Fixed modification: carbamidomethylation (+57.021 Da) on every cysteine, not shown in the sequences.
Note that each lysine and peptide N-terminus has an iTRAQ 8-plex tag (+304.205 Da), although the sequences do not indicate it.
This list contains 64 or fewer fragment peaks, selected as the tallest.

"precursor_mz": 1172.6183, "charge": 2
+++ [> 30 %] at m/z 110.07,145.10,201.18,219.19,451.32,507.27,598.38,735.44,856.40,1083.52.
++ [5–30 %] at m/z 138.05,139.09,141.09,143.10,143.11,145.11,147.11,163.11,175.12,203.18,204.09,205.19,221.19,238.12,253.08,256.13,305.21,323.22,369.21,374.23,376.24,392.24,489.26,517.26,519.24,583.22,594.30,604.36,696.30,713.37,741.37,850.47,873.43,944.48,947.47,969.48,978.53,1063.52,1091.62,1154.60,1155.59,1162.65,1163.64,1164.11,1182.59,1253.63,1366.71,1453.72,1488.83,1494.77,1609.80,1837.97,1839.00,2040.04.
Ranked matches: {"SDSFDLNVALQDHFK": "99%"}
Modifications: only the fixed ones; Mass error: -4.3 ppm; Bond coverage: 14 of 14; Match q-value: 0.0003; Protein: Putative NECAP-like protein (C7M84_025135, A0A423TZ39); Stretches of unproven order: none
Peak identities: 451.32: y1 | 598.38: y2 | 735.44: y3 | 850.47: y4 | 978.53: y5 | 1091.62: y6 | 1162.65: y7 | 1488.83: y10 | 1837.97: y13 | 392.24: b1 | 507.27: b2 | 594.30: b3 | 741.37: b4 | 856.40: b5 | 969.48: b6 | 1083.52: b7 | 1182.59: b8 | 1253.63: b9 | 1366.71: b10 | 1494.77: b11 | 1609.80: b12 | 947.47: b14^2+ | 489.26: b2-H2O | 713.37: a4 | 1154.60: a8 | 1164.11: precursor-NH3^2+ | 110.07: imm. H | 305.21: tag ion

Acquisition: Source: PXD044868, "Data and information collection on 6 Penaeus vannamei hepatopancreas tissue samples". Derived from Penaeus vannamei. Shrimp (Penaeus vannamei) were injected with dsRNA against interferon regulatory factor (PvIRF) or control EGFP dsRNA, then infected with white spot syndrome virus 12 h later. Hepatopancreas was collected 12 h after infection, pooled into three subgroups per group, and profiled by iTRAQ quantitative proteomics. Sample conditions: material: hepatopancreas; treatment: white spot syndrome virus infection; time: 12 h post infection. Cleavage enzyme: trypsin. For these measurements the instrument was Q Exactive HF.